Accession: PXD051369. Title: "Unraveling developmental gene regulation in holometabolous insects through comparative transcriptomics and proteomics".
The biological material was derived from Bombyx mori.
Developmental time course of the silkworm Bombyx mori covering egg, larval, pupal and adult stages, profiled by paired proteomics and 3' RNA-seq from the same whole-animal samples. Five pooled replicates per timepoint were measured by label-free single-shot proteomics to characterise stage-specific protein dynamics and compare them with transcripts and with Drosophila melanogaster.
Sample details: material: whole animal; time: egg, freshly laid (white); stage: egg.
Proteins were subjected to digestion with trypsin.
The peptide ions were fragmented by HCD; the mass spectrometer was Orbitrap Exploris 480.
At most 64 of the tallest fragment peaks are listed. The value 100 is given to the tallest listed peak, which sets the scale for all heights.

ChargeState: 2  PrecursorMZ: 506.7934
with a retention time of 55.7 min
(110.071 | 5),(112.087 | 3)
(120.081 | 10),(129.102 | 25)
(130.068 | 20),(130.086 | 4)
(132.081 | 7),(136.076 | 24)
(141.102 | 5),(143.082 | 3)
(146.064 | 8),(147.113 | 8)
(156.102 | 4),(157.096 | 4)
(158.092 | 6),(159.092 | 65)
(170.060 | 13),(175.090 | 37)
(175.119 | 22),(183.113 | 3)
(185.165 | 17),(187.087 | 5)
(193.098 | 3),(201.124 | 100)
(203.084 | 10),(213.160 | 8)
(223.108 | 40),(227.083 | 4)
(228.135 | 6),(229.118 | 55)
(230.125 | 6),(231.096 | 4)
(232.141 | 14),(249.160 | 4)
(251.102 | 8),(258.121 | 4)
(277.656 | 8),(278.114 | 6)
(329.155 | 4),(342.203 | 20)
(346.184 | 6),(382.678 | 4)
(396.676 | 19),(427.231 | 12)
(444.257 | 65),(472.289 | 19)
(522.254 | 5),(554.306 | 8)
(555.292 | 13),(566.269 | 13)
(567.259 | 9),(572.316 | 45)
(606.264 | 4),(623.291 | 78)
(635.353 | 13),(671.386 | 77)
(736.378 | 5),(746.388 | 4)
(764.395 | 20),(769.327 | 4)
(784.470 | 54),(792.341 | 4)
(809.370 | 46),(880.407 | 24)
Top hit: DIIVQPATR (almost certain, 99%)
Modifications: none | Formula: C44H77N13O14 | Intensity explained: 45% | Cleavages seen: 5 of 8 | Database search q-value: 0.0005 | Taxon: Bombyx mori | Observed mass: 1011.572 Da
Assignments:
(110.071 | 5) none,(112.087 | 3) R-NH3 immonium
(120.081 | 10) none,(129.102 | 25) none
(130.068 | 20) none,(130.086 | 4) none
(132.081 | 7) none,(136.076 | 24) none
(141.102 | 5) none,(143.082 | 3) none
(146.064 | 8) none,(147.113 | 8) none
(156.102 | 4) none,(157.096 | 4) none
(158.092 | 6) y1-NH3,(159.092 | 65) none
(170.060 | 13) none,(175.090 | 37) none
(175.119 | 22) y1,(183.113 | 3) none
(185.165 | 17) internal IV-CO,(187.087 | 5) none
(193.098 | 3) none,(201.124 | 100) a2
(203.084 | 10) none,(213.160 | 8) internal IV
(223.108 | 40) none,(227.083 | 4) none
(228.135 | 6) internal VQ,(229.118 | 55) b2
(230.125 | 6) none,(231.096 | 4) none
(232.141 | 14) none,(249.160 | 4) none
(251.102 | 8) none,(258.121 | 4) none
(277.656 | 8) y5-H2O++,(278.114 | 6) none
(329.155 | 4) none,(342.203 | 20) b3
(346.184 | 6) none,(382.678 | 4) none
(396.676 | 19) none,(427.231 | 12) y4-NH3
(444.257 | 65) y4,(472.289 | 19) none
(522.254 | 5) none,(554.306 | 8) y5-H2O
(555.292 | 13) y5-NH3,(566.269 | 13) none
(567.259 | 9) none,(572.316 | 45) y5
(606.264 | 4) none,(623.291 | 78) none
(635.353 | 13) none,(671.386 | 77) y6
(736.378 | 5) none,(746.388 | 4) none
(764.395 | 20) none,(769.327 | 4) none
(784.470 | 54) y7,(792.341 | 4) none
(809.370 | 46) none,(880.407 | 24) none